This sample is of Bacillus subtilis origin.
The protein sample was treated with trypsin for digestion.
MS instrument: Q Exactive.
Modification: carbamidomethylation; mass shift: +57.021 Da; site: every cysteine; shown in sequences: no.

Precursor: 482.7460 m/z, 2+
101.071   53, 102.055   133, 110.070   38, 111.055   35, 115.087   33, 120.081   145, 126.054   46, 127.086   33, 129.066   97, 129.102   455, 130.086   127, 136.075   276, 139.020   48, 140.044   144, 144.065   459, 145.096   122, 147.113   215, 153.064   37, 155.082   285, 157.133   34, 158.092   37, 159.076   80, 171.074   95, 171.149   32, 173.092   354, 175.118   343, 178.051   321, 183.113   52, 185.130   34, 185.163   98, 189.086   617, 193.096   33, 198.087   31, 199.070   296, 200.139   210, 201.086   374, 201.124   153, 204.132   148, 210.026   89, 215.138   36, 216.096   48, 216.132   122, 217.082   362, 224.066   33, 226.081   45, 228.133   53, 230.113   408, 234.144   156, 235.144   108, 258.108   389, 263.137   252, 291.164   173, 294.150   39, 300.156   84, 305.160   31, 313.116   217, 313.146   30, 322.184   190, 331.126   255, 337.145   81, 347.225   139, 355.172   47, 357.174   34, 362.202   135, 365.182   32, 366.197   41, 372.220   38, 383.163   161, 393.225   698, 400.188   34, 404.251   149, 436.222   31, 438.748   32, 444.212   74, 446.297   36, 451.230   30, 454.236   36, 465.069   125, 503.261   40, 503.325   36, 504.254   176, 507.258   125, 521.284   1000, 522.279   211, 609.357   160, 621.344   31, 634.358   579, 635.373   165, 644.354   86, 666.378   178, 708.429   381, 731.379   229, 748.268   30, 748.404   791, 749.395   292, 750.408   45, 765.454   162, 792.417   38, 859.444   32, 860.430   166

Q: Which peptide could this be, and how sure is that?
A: DTNLQAFR, high

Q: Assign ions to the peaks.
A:
- 101.071: imm(Q)
- 120.081: imm(F)
- 158.092: y1-NH3+
- 175.118: y1+
- 189.086: a2+
- 199.070: b2-H2O+
- 217.082: b2+
- 305.160: y2-NH3+
- 313.116: b3-H2O+
- 322.184: y2+
- 331.126: b3+
- 366.197: y6-NH3++
- 393.225: y3+
- 444.212: b4+
- 504.254: y4-NH3+
- 521.284: y4+
- 634.358: y5+
- 731.379: y6-NH3+
- 748.404: y6+

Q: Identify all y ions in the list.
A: y1, y2, y3, y4, y5 and y6.